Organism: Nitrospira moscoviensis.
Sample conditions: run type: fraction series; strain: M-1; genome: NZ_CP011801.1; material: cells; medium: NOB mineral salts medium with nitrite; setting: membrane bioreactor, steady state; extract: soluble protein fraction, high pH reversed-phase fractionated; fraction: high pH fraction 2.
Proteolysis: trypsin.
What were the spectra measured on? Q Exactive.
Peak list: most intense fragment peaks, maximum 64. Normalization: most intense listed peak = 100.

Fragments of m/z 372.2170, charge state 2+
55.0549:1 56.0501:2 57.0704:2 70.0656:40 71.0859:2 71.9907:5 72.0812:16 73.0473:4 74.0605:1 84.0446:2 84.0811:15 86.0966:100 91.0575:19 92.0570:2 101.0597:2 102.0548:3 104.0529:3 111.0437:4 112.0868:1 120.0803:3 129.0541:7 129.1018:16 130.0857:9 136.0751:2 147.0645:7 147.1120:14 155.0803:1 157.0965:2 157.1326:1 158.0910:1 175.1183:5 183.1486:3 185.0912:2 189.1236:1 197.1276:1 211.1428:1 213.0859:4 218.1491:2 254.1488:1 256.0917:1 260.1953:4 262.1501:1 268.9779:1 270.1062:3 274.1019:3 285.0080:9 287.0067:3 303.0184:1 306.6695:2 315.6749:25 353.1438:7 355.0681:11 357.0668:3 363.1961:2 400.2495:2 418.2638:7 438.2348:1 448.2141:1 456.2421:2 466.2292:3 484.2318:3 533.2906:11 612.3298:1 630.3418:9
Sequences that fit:
1. LPDGTIK | 0.98
Modifications: none; Chemical formula: C33H58N8O11; From protein: DNA topoisomerase 1 (topA, A0A0K2G8P4); Position in protein: 648-654; Residues the ladder does not order: G4-T5
Ion assignments: 147.11 is y1 | 260.20 is y2 | 418.26 is y4 | 533.29 is y5 | 630.34 is y6 | 315.67 is y6++ | 211.14 is b2 | 129.10 is y1-H2O | 130.09 is y1-NH3 | 400.25 is y4-H2O | 612.33 is y6-H2O | 306.67 is y6-H2O++ | 466.23 is b5-H2O | 183.15 is a2 | 185.09 is int PD-CO | 213.09 is int PD | 256.09 is int DGT-H2O | 270.11 is int PDG | 274.10 is int DGT | 70.07 is Imm-P | 74.06 is Imm-T | 84.08 is Imm-K-NH3 | 86.10 is Imm-L/I